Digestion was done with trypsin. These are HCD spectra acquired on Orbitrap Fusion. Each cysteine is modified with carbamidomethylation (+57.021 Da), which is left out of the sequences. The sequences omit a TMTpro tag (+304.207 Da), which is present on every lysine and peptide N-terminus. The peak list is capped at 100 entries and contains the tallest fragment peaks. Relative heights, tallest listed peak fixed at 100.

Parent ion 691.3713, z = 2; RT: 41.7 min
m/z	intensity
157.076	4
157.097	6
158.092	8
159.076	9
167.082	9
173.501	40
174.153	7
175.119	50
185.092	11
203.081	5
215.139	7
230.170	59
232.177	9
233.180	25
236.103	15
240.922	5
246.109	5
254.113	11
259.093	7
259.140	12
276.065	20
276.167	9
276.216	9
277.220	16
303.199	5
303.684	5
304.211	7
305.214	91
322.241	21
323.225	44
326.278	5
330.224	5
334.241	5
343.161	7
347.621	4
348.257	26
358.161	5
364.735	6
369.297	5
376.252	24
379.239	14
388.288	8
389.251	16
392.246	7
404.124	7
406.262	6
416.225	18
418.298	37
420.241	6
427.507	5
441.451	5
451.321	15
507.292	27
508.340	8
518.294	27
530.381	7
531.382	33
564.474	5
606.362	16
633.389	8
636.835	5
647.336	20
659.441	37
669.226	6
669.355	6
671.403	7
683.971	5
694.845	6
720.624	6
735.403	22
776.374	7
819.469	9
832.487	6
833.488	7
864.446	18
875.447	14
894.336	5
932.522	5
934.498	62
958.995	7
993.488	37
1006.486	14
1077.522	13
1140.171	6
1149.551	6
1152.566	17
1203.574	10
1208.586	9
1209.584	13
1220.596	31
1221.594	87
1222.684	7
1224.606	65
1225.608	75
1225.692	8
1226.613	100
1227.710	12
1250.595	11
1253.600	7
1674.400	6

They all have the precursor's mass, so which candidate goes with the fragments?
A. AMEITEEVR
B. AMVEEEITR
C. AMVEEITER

Answer B: AMVEEEITR. The b and y ions that match come to 5 for A, 14 for B and 11 for C.

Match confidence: 99%
Explained peaks: 305.21 [intact tag] | 175.12 [y1+] | 993.49 [b6+] | 518.29 [y4+] | 507.29 [b2+] | 348.26 [a1+] | 376.25 [b1+] | 735.40 [b4+] | 647.34 [y5+] | 864.45 [b5+] | 606.36 [b3+] | 389.25 [y3+] | 1006.49 [y8+] | 875.45 [y7+] | 259.14 [y2-NH3+] | 276.17 [y2+] | 158.09 [y1-NH3+] | 776.37 [y6+] | 358.16 [int VEE]